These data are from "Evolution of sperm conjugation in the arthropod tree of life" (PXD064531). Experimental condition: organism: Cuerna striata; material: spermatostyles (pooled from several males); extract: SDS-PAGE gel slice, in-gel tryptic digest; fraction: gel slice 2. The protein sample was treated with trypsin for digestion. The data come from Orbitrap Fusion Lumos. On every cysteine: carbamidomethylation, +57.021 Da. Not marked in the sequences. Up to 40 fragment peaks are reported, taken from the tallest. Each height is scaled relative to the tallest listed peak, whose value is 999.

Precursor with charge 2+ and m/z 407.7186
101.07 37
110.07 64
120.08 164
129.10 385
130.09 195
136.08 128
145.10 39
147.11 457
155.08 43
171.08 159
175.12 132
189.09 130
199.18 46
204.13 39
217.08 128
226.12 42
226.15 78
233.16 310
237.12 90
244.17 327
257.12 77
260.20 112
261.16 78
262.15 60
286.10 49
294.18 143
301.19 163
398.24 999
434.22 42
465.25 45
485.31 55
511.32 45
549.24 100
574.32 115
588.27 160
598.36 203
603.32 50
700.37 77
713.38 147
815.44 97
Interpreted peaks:
| m/z | ion |
|---|---|
| 147.11 | y1 |
| 244.17 | y2 |
| 301.19 | y3 |
| 398.24 | y4 |
| 511.32 | y5 |
| 598.36 | y6 |
| 713.38 | y7 |
| 217.08 | b2 |
| 129.10 | y1-H2O |
| 130.09 | y1-NH3 |
| 226.15 | y2-H2O |
| 286.10 | b3-H2O |
| 189.09 | a2 |
| 155.08 | internal PG |
Top hit: TDSIPGPK
Confidence: firm
Theoretical neutral mass: 813.4232 Da
Matched intensity: 58%
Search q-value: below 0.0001
Source protein: (S)-3-amino-2-methylpropionate transaminase (g.39442, A0A1B6FKA1)
Measured neutral mass: 813.423 Da